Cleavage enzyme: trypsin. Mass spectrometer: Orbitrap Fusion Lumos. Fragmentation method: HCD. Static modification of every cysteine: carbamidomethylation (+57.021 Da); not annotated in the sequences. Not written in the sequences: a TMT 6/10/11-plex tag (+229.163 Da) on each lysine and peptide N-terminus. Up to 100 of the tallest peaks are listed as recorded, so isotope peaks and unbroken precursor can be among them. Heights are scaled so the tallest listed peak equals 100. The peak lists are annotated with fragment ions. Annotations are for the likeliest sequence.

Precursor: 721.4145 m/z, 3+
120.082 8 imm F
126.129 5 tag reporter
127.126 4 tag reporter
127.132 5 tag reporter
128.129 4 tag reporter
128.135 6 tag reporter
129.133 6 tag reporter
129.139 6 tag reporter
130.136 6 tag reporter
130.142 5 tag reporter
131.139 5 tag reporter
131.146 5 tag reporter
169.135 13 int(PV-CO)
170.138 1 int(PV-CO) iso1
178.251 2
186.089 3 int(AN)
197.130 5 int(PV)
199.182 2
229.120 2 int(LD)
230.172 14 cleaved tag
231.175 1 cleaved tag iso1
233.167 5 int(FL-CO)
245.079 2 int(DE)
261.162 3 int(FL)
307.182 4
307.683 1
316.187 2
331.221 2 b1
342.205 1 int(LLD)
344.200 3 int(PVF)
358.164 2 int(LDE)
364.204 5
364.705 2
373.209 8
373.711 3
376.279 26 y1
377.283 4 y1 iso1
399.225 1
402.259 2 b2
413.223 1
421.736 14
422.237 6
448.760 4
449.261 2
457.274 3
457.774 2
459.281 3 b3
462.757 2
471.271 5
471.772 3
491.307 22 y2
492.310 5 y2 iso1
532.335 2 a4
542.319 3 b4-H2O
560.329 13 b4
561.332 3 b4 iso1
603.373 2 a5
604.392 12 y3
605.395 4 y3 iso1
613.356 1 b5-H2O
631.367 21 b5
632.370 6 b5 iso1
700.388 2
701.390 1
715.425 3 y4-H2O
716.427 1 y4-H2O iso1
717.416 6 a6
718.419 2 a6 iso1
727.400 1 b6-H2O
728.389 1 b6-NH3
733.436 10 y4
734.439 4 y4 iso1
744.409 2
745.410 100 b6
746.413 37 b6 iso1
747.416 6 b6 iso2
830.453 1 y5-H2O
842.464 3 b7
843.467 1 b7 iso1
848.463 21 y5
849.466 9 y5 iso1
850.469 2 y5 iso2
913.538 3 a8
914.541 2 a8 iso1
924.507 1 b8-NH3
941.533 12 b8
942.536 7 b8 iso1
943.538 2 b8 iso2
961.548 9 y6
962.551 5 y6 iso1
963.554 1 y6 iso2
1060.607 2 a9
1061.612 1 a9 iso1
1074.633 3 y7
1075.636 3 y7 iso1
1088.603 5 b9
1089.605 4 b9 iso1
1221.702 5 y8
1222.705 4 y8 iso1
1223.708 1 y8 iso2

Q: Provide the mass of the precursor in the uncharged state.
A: The calculation (m/z − 1.00728) × 3 returns 2161.222 Da.

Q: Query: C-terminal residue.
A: Lysine, K.

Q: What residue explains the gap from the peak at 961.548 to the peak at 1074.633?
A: Here the gap is 113.085, a match for leucine or isoleucine (L/I) with its residue mass of 113.084.

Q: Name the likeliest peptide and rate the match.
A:
- TAGTANPVFLLDEIDK	firm

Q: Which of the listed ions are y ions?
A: y1, y2, y3, y4, y5, y6, y7 and y8.

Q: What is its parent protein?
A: Lon protease (lon, B8FVH1), residues 409 to 424.

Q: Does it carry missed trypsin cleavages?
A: Zero missed sites.